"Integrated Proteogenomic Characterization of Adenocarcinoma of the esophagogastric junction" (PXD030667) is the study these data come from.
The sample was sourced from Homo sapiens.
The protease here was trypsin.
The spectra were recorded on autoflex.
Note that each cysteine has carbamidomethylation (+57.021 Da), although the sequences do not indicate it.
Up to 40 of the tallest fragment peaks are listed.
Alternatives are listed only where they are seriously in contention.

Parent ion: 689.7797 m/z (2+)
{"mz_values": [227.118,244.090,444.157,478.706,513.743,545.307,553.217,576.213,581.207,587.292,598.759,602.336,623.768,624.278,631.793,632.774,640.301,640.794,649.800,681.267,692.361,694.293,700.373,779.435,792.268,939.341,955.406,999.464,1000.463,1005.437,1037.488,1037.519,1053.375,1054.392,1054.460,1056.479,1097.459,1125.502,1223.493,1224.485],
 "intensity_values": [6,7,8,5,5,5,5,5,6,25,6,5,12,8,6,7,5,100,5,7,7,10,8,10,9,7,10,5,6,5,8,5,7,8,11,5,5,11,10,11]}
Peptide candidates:
#1 DQMS[Phospho]HLFNVAH (99%)
Modified residues: phosphorylation on S4 | Elemental formula: C56H84N17O20PS | Error: -6.4 ppm | Share of listed intensity explained: 66% | Protein match: Multifunctional protein CAD (CAD, P27708) | Observed mass: 1377.545 Da
Matched peaks: 640.794 (precursor-H3PO4^2); 587.292 (y5); 623.768 (y10-NH3^2); 1125.502 (b10-H3PO4); 1054.460 (b9-H3PO4); 1223.493 (b10); 694.293 (b6-H3PO4); 955.406 (b8-H3PO4); 792.268 (b6); 444.157 (b4-H3PO4); 700.373 (y6); 1037.488 (y9-H3PO4); 939.341 (b7); 681.267 (precursor-NH3^2); 244.090 (b2); 1053.375 (b8); 581.207 (b5-H3PO4); 227.118 (y2)